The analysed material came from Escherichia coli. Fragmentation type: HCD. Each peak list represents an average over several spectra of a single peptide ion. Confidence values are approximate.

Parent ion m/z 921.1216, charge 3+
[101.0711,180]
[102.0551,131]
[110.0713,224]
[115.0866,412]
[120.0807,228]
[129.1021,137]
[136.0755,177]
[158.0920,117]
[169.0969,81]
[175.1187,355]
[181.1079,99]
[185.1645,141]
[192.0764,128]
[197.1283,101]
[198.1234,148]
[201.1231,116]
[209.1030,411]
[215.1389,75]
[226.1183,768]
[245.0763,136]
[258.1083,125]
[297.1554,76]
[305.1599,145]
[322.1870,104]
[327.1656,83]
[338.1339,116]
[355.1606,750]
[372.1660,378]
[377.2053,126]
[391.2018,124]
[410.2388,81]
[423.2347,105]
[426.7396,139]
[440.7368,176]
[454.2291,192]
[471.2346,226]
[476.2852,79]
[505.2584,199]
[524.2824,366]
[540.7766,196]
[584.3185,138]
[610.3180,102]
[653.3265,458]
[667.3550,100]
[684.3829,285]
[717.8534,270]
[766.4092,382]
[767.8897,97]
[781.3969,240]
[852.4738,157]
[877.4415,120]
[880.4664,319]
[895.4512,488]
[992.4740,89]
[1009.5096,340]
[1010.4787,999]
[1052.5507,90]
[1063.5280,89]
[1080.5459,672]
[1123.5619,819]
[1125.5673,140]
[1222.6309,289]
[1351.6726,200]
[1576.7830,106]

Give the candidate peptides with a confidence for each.
* AHYVLM(cam)NVEAPQEVIDELETTFR (good)
* AHYVLMNVE(cam)APQEVIDELETTFR (speculative)

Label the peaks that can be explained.
101.0711 Q immonium; 102.0551 E immonium; 110.0713 H immonium; 120.0807 F immonium; 136.0755 Y immonium; 158.0920 y1-17; 169.0969 internal-AP; 175.1187 y1; 181.1079 a2; 198.1234 internal-PQ-28; 209.1030 b2; 226.1183 internal-PQ; 245.0763 internal-DE; 258.1083 internal-QE; 297.1554 internal-APQ; 305.1599 y2-17; 322.1870 y2; 327.1656 y5^2; 355.1606 internal-PQE; 372.1660 b3; 423.2347 y3; 454.2291 internal-PQEV; 471.2346 b4; 524.2824 y4; 584.3185 b5; 653.3265 y5; 766.4092 y6; 877.4415 y7-18; 895.4512 y7; 992.4740 y8-18; 1010.4787 y8; 1123.5619 y9; 1222.6309 y10; 1351.6726 y11; 1576.7830 y13

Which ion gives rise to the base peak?
It is y8 at m/z 1010.4787: the last 8 residues (DELETTFR), charge 1+.